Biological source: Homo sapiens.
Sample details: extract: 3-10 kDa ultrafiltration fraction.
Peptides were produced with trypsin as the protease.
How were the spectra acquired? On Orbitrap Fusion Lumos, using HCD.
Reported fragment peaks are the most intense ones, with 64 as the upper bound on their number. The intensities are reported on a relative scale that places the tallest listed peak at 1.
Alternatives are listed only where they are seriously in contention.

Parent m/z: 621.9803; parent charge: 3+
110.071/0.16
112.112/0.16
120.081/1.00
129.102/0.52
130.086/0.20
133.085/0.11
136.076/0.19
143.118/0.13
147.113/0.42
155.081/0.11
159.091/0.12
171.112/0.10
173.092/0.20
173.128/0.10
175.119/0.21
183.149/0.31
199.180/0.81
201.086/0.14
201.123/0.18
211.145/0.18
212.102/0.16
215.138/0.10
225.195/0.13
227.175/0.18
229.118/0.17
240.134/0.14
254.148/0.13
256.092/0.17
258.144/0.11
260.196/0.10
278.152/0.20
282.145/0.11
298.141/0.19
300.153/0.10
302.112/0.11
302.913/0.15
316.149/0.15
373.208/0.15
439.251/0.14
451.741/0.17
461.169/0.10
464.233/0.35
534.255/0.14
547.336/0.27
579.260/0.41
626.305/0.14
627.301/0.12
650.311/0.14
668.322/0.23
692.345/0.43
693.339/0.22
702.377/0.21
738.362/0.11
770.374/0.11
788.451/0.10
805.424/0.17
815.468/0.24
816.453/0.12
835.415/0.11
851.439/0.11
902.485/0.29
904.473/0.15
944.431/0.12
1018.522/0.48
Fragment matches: 147.113: y1, 278.152: y2, 464.233: y3, 579.260: y4, 692.345: y5, 805.424: y6, 902.485: y7, 451.741: y7 2+, 201.086: b2, 300.153: b3, 129.102: y1-H2O, 130.086: y1-NH3, 282.145: b3-H2O, 668.322: b6-H2O, 944.431: b8-H2O, 173.092: a2, 439.251: internal-PLLN[Deamidated], 534.255: internal-EKEF, 120.081: immonium F, 159.091: immonium W
Candidate peptides:
1. EAVEKEFEPLLN[Deamidated]WMK	99%
Molecular formula: C86H130N18O26S; Precursor error: +3.6 ppm; Explained intensity: 42%; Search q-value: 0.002; From protein: Endoplasmin (HSP90B1, P14625); Precursor neutral mass: 1862.919 Da